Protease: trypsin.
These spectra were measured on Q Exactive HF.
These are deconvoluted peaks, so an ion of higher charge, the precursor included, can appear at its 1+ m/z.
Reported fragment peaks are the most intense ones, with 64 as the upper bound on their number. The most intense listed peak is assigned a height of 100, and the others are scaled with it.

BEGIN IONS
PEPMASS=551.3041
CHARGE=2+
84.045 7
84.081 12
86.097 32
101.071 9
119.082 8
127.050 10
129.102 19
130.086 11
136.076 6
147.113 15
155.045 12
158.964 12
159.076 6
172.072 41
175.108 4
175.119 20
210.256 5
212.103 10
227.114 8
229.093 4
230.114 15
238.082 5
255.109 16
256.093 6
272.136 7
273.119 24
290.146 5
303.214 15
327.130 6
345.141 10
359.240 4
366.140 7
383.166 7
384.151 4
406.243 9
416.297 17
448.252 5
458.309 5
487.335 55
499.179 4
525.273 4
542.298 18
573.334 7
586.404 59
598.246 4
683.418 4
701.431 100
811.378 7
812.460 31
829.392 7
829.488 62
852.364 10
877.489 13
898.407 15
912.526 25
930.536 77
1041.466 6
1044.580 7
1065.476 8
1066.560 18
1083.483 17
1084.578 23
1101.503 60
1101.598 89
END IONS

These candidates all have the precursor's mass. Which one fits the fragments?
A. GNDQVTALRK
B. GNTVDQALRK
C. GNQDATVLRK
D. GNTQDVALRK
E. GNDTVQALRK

Select D (GNTQDVALRK).

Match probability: 99%
Peak assignments:
- y6, 701.43
- p, 1101.60
- y8, 930.54
- y7, 829.49
- y5, 586.40
- y4, 487.34
- b2, 172.07
- L/I immonium, 86.10
- y7-17, 812.46
- y8-18, 912.53
- b3, 273.12
- y1-18, 129.10
- p-18^2, 542.30
- y3, 416.30
- b3-18, 255.11
- y2, 303.21
- int(TQ), 230.11
- y1, 147.11
- b2-17, 155.05
- K-17 immonium, 84.08
- y1-17, 130.09
- int(TQD), 345.14
- int(TQ-18), 212.10
- Q immonium, 101.07
- y7-18^2, 406.24
- y9, 1044.58
- Q-17 immonium, 84.05
- b4-18, 383.17
- b3-17, 256.09
- int(TQD-18), 327.13
- b4-17, 384.15
- b5-17, 499.18
- y6-18, 683.42
- b6-17, 598.25